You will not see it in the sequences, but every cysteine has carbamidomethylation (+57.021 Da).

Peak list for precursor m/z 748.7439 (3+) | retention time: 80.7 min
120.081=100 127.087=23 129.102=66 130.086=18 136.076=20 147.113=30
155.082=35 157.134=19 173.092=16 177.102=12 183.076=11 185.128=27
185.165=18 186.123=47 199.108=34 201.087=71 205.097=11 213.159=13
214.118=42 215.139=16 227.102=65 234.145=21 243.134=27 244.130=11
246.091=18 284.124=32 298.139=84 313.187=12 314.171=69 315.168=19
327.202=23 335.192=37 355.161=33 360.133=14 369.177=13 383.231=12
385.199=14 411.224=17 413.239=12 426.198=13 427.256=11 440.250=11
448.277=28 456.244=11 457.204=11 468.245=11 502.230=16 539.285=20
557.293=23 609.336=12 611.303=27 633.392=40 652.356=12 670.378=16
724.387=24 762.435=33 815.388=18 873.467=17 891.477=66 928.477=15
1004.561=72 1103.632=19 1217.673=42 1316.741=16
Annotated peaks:
147.113	y1
234.145	y2
335.192	y3
448.277	y4
633.392	y6
762.435	y7
891.477	y8
1004.561	y9
1103.632	y10
1217.673	y11
609.336	y11^2
1316.741	y12
205.097	b2
502.230	b5
815.388	b8
928.477	b9
129.102	y1-H2O
130.086	y1-NH3
873.467	y8-H2O
177.102	a2
284.124	int GPE
298.139	int PEA
313.187	int VNV
314.171	int EAI
315.168	int EGK
327.202	int LVN
355.161	int GPEA
411.224	int PEAI
413.239	int AELV
427.256	int IAEL
456.244	int ELVN
611.303	int PEAIAE
120.081	immonium F
Best hit: FGPEAIAELVNVIEEGKITSK (99%)
Modified residues: none; Monoisotopic mass: 2243.2049 Da; Matched intensity: 60%; Bond coverage: 14 of 20; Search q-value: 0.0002; Protein: Aspartyl/glutamyl-tRNA(Asn/Gln) amidotransferase subunit B (gatB, P61348); Precursor neutral mass: 2243.210 Da; Stretches of unproven order: F1-G2, P3-A5, I6-E8, G16-K17

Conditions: Source species: Treponema denticola ATCC 35405. Sample conditions: strain: ATCC 35405. Enzymatic digestion was performed using trypsin. These spectra were measured on Q Exactive.